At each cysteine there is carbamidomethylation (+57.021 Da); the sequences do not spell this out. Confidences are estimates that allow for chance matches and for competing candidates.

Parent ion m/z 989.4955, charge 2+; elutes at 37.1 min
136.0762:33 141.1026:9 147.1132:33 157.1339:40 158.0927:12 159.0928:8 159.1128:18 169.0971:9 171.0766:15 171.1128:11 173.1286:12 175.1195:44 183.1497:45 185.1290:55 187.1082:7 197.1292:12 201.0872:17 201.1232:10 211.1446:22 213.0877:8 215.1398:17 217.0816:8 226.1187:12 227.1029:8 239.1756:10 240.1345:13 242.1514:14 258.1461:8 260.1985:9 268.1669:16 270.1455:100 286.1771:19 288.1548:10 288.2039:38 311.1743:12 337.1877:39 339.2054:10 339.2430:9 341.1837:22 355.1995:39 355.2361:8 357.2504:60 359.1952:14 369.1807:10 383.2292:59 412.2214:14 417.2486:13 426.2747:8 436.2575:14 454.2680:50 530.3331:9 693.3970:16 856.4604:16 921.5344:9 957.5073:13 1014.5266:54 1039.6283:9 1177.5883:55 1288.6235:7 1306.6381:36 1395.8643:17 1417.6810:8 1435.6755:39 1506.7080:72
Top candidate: ALTSVAEEYGTYYLELR (secure, 99%)
Mods: none
Elemental formula: C90H136N20O30
Precursor mass error: +1.7 ppm
Share of listed intensity explained: 64%
Bond coverage: 14 of 16
Protein: Transglycosylase SLT domain-containing protein (NITMOv2_0412, A0A0K2G7B5)
Neutral mass: 1976.976 Da
Order taken from the database: A1-L2, S4-V5
Annotated peaks: 136.0762 is Imm-Y; 157.1339 is a2; 158.0927 is y1-NH3; 159.1128 is internal SV-CO; 169.0971 is internal SV-H2O; 171.1128 is internal VA; 175.1195 is y1; 185.1290 is b2; 187.1082 is internal SV; 197.1292 is internal LT-H2O; 201.0872 is internal AE; 215.1398 is internal LT; 240.1345 is internal SVA-H2O; 258.1461 is internal SVA; 268.1669 is b3-H2O; 270.1455 is internal TSV-H2O; 286.1771 is b3; 288.1548 is internal TSV; 288.2039 is y2; 355.1995 is b4-H2O; 359.1952 is internal TSVA; 417.2486 is y3; 454.2680 is b5-H2O; 530.3331 is y4; 693.3970 is y5; 856.4604 is y6; 957.5073 is y7; 1014.5266 is y8; 1177.5883 is y9; 1288.6235 is y10-H2O; 1306.6381 is y10; 1417.6810 is y11-H2O; 1435.6755 is y11; 1506.7080 is y12

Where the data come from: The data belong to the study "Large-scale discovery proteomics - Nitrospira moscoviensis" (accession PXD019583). Organism of origin: Nitrospira moscoviensis. Recorded for this sample: strain: M-1; genome: NZ_CP011801.1; material: cells; medium: NOB mineral salts medium with nitrite; setting: membrane bioreactor, steady state; extract: membrane protein fraction (DDM solubilised). Digestion was done with trypsin. Instrument | Q Exactive.